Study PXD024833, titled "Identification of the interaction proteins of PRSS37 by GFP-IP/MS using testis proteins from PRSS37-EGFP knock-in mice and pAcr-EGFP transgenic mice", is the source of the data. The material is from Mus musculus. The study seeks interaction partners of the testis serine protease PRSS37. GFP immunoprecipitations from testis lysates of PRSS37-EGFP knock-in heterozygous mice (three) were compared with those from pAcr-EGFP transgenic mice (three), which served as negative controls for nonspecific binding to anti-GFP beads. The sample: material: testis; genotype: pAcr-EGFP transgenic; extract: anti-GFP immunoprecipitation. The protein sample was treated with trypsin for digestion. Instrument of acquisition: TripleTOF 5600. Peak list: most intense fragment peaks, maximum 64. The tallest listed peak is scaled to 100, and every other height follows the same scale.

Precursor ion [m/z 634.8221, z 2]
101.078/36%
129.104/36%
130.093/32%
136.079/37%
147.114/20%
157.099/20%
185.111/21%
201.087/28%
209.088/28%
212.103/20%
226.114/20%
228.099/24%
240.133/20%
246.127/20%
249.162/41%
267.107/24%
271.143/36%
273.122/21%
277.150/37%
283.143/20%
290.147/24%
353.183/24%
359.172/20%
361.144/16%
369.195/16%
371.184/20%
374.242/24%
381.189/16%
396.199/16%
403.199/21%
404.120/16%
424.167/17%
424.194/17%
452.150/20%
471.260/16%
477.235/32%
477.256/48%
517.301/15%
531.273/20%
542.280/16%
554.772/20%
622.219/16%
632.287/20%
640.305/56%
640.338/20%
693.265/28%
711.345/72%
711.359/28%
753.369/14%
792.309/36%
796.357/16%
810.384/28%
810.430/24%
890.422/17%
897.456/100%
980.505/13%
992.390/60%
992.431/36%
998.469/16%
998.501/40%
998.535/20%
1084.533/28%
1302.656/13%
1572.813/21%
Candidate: AAQTSVAYGC(cam)IK [almost certain]
Modifications: carbamidomethylation on C10; Elemental formula: C54H89N15O18S; Mass error: +5.2 ppm; Cleavages seen: 7 of 11; Protein: Arginine--tRNA ligase, cytoplasmic (Rars1, Q9D0I9); Protein's organism: Mus musculus
Ion assignments:
101.078/36% [n/a]
129.104/36% [y1-H2O]
130.093/32% [n/a]
136.079/37% [Y immonium]
147.114/20% [y1]
157.099/20% [n/a]
185.111/21% [n/a]
201.087/28% [n/a]
209.088/28% [n/a]
212.103/20% [n/a]
226.114/20% [n/a]
228.099/24% [n/a]
240.133/20% [n/a]
246.127/20% [n/a]
249.162/41% [n/a]
267.107/24% [n/a]
271.143/36% [b3]
273.122/21% [n/a]
277.150/37% [n/a]
283.143/20% [n/a]
290.147/24% [n/a]
353.183/24% [n/a]
359.172/20% [n/a]
361.144/16% [n/a]
369.195/16% [n/a]
371.184/20% [n/a]
374.242/24% [n/a]
381.189/16% [n/a]
396.199/16% [n/a]
403.199/21% [y3-NH3]
404.120/16% [n/a]
424.167/17% [n/a]
424.194/17% [n/a]
452.150/20% [n/a]
471.260/16% [n/a]
477.235/32% [n/a]
477.256/48% [y4]
517.301/15% [n/a]
531.273/20% [n/a]
542.280/16% [n/a]
554.772/20% [y10-H2O 2+]
622.219/16% [n/a]
632.287/20% [n/a]
640.305/56% [y5]
640.338/20% [n/a]
693.265/28% [n/a]
711.345/72% [y6]
711.359/28% [n/a]
753.369/14% [n/a]
792.309/36% [n/a]
796.357/16% [n/a]
810.384/28% [n/a]
810.430/24% [y7]
890.422/17% [n/a]
897.456/100% [y8]
980.505/13% [y9-H2O]
992.390/60% [n/a]
992.431/36% [b10-NH3]
998.469/16% [n/a]
998.501/40% [y9]
998.535/20% [n/a]
1084.533/28% [n/a]
1302.656/13% [n/a]
1572.813/21% [n/a]